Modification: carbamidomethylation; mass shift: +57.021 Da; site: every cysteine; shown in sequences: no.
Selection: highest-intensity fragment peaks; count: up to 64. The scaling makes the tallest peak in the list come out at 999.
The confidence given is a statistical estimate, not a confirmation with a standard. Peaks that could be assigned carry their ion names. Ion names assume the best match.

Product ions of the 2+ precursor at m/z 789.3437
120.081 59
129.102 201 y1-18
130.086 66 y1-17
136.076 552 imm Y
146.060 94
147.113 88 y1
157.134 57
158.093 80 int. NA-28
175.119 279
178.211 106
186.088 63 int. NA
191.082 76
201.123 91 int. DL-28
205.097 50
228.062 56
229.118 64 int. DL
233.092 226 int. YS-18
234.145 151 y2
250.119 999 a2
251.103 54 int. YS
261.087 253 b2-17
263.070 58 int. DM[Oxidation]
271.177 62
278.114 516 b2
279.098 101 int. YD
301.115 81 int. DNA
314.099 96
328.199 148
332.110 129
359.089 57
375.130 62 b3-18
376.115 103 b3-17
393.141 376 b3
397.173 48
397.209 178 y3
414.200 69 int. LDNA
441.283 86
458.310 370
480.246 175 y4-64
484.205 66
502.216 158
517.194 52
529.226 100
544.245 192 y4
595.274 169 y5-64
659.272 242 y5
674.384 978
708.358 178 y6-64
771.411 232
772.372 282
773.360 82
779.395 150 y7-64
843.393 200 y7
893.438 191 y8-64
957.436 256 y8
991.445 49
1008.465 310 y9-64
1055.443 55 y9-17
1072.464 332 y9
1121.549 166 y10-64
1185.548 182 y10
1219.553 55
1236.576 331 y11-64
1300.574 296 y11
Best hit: NYDLDNALDM[Oxidation]YSK (secure, 99%)
Mods: oxidation on M10
Formula: C67H100N16O26S
Mass error: +0.8 ppm
Intensity explained: 67%
Backbone bonds with an ion: 10 of 12
Neutral mass: 1576.673 Da
Order not fixed by the main ion series: N1-Y2, A7-L8

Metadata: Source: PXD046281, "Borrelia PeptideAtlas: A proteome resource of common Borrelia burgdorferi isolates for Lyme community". The analysed material came from Borreliella burgdorferi. Conditions of this sample: run type: fraction series; strain: B31-5A4; extract: total proteome, high pH reversed-phase fractionation; fraction: fraction 11.